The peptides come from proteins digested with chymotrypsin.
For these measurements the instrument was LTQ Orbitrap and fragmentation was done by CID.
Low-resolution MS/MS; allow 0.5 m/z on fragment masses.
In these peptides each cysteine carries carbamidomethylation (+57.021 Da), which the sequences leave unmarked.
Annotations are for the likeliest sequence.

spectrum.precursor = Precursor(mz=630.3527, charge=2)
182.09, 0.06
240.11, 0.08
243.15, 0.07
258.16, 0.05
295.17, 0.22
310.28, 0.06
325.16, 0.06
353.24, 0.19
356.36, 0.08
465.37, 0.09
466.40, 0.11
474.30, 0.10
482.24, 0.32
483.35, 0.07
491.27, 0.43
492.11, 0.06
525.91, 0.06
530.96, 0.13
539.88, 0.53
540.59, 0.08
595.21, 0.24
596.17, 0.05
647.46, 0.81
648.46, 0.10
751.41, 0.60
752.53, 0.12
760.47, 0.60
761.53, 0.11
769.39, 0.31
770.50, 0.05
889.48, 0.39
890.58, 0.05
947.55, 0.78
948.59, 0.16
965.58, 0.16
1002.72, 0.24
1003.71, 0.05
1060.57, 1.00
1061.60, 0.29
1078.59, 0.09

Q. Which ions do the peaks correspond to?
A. 182.09: y1 +Y, 295.17: y2 +L, 491.27: y4 +PV, 647.46: y5 +R, 760.47: y6 +L, 889.48: y7 +E, 1002.72: y8 +L, 258.16: b2 +EQ, 769.39: b6, 965.58: b8 +PV, 1078.59: b9 +L, 539.88: b9^2, 240.11: b2-H2O, 353.24: b3-H2O, 482.24: b4-H2O, 595.21: b5-H2O, 751.41: b6-H2O, 947.55: b8-H2O, 1060.57: b9-H2O, 530.96: b9-H2O^2, 474.30: y4-NH3 or b8-H2O^2, 492.11: y4+i, 596.17: b5-H2O+i, 648.46: y5+i, 752.53: b6-H2O+i, 761.53: y6+i, 770.50: b6+i, 890.58: y7+i, 948.59: b8-H2O+i, 1003.71: y8+i

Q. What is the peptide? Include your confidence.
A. EQLELRPVLY, 99%